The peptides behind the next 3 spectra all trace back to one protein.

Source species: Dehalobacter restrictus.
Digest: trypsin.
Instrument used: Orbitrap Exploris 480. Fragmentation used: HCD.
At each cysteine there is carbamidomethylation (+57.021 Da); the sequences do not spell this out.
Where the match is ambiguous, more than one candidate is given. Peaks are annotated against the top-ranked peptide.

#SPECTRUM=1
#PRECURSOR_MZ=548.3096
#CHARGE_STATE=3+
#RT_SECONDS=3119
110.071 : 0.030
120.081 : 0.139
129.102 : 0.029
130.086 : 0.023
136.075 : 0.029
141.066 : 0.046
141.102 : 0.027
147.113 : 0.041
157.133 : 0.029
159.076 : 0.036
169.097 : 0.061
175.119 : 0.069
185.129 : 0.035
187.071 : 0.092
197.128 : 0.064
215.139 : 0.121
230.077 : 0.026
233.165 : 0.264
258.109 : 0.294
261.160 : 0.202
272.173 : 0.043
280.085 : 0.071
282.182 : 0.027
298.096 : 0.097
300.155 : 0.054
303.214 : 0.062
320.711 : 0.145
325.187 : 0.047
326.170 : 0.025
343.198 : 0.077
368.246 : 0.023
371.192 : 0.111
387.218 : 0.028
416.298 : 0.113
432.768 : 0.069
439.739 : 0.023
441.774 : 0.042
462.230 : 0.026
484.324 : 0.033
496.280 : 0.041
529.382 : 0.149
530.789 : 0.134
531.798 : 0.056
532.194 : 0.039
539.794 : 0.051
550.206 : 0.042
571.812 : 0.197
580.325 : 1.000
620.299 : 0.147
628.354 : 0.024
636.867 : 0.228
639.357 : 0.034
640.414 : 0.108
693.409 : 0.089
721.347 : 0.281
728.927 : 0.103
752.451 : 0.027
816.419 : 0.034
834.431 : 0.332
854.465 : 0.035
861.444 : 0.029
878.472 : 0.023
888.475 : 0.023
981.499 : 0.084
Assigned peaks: {"y1+ +R": 175.119, "y2+ +P": 272.173, "y7+": 878.472, "y7++": 439.739, "y8++ +L": 496.280, "y9++ +A": 531.798, "y10++ +P": 580.325, "y11++ +I": 636.867, "y12++ +L": 693.409, "y13++ +A": 728.927, "b2+ +AD": 187.071, "b3+ +A": 258.109, "b4+ +L": 371.192, "y7-NH3+": 861.444, "y10-NH3++": 571.812, "y11-NH3++": 628.354, "a2+": 159.076, "a4+": 343.198, "internal-PA-CO": 141.102, "internal-AL-CO": 157.133, "internal-PA": 169.097, "internal-AL": 185.129, "internal-IPA": 282.182, "internal-DAL": 300.155, "Imm-H": 110.071}
Possible identities:
  ADALIPALAQNHRPR, near certain, 99%

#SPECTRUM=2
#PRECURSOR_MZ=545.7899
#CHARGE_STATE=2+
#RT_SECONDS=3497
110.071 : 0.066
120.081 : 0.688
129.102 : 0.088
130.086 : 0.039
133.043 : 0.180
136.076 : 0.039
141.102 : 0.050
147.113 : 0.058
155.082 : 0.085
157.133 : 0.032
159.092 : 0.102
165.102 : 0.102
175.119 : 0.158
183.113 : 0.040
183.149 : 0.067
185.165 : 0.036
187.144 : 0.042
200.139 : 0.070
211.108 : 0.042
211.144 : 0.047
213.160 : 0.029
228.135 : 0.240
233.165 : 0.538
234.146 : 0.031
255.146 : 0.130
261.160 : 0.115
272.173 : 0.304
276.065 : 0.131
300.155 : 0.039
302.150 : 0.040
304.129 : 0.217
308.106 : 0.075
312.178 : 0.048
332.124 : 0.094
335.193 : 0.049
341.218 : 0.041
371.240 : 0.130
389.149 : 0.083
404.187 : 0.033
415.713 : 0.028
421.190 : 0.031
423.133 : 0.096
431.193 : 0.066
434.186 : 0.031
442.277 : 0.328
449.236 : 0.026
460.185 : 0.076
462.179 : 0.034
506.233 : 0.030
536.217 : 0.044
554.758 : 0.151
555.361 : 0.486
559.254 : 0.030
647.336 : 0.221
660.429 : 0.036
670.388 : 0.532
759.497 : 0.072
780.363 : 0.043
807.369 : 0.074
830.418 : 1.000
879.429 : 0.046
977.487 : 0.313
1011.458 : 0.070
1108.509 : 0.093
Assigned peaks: {"y1+ +R": 175.119, "y2+ +P": 272.173, "y3+ +V": 371.240, "y4+ +A": 442.277, "y5+ +L": 555.361, "y6+ +D": 670.388, "y7+ +C": 830.418, "y7++": 415.713, "y8+ +F": 977.487, "b2+ +IF": 261.160, "b3+ +C": 421.190, "b4+ +D": 536.217, "y2-NH3+": 255.146, "a2+": 233.165, "internal-CD": 276.065, "internal-DLA": 300.155, "internal-FC": 308.106, "internal-CDL": 389.149, "internal-FCD": 423.133, "internal-CDLA": 460.185, "Imm-F": 120.081, "Imm-C(cam)": 133.043}
Possible identities:
  IFCDLAVPR, near certain, 99%
Probably mixed in: INLWPGFCPTHHR (3+), giving b2+ 228.135, y2+ 312.178, b3+ 341.218, y3+ 449.236, y5+ 647.336, y6+ 807.369, y8+ 1011.458, y9+ 1108.509

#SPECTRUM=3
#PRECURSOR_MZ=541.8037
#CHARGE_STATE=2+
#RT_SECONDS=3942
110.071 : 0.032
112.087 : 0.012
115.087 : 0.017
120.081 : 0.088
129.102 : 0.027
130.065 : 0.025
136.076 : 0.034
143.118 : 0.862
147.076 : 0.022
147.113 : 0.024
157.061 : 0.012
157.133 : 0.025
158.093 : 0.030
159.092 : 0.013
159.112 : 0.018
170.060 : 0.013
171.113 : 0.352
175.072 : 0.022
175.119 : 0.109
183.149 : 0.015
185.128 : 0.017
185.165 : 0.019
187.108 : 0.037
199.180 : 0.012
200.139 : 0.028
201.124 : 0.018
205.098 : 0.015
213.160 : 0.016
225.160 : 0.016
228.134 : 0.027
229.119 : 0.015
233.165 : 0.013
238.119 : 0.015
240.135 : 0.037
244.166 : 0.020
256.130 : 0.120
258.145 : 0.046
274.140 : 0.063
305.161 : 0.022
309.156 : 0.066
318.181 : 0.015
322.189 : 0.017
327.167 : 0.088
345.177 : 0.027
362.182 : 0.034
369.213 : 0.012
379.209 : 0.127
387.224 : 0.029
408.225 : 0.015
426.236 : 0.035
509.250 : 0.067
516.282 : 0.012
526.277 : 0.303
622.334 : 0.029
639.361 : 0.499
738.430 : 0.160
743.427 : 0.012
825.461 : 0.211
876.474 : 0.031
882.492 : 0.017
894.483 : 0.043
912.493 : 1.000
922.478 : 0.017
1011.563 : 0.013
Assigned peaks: {"y1+ +R": 175.119, "y2+ +F": 322.189, "y3+ +G": 379.209, "y4+ +F": 526.277, "y5+ +L": 639.361, "y6+ +V": 738.430, "y7+ +S": 825.461, "y8+ +S": 912.493, "y9+ +V": 1011.563, "b2+ +AV": 171.113, "b3+ +S": 258.145, "b4+ +S": 345.177, "y1-NH3+": 158.093, "y2-NH3+": 305.161, "y3-NH3+": 362.182, "y4-NH3+": 509.250, "y5-NH3+": 622.334, "y8-H2O+": 894.483, "b3-H2O+": 240.135, "b4-H2O+": 327.167, "b5-H2O+": 426.236, "a2+": 143.118, "internal-SS-CO": 147.076, "internal-SS-H2O": 157.061, "internal-VS-CO": 159.112, "internal-SS": 175.072, "internal-VL-CO": 185.165, "internal-VS": 187.108, "internal-FG": 205.098, "internal-VL": 213.160, "internal-VSS-H2O": 256.130, "internal-VSS": 274.140, "internal-LFG": 318.181, "internal-SSVL": 387.224, "Imm-R-NH3": 112.087, "Imm-F": 120.081}
Possible identities:
  AVSSVLFGFR, near certain, 99%

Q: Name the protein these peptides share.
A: Glutamyl-tRNA reductase (hemA, A0A857DM34).

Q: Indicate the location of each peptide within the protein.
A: ADALIPALAQNHRPR (258-272), IFCDLAVPR (273-281), AVSSVLFGFR (384-393).

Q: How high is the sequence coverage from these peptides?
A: Sequence coverage: 34/413 residues, 8%.